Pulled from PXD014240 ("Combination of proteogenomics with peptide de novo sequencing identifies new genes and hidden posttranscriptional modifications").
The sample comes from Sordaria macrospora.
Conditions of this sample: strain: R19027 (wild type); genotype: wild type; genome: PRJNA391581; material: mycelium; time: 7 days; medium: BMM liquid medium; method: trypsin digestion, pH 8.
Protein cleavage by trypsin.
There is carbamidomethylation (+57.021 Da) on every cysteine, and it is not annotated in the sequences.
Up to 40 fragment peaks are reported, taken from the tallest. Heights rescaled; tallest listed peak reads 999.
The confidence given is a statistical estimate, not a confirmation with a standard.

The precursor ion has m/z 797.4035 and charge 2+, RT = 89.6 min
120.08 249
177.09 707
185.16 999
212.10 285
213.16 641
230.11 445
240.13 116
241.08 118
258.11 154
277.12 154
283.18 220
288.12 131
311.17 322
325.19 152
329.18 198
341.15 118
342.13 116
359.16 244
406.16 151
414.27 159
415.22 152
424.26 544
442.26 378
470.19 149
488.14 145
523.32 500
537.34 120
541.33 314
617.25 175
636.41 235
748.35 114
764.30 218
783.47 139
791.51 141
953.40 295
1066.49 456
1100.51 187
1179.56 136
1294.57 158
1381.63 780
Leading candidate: AGTVLVLFEETQESA
Match confidence: 0.90
Next best: none in contention
Theoretical neutral mass: 1592.7934 Da; Precursor mass error: -0.6 ppm; Bond coverage: 5 of 14; Observed mass: 1592.792 Da
Fragment matches:
y2 177.09
b3 230.11
b4 329.18
b5 442.26
b6 541.33
y3-H2O 288.12
b3-H2O 212.10
b4-H2O 311.17
b5-H2O 424.26
b6-H2O 523.32
b7-H2O 636.41
b8-H2O 783.47
a5 414.27
internal-VL-CO 185.16
internal-VL 213.16
internal-QE 258.11
internal-FE 277.12
internal-ETQ-H2O 341.15
internal-ETQ 359.16
internal-FEE 406.16
Imm-F 120.08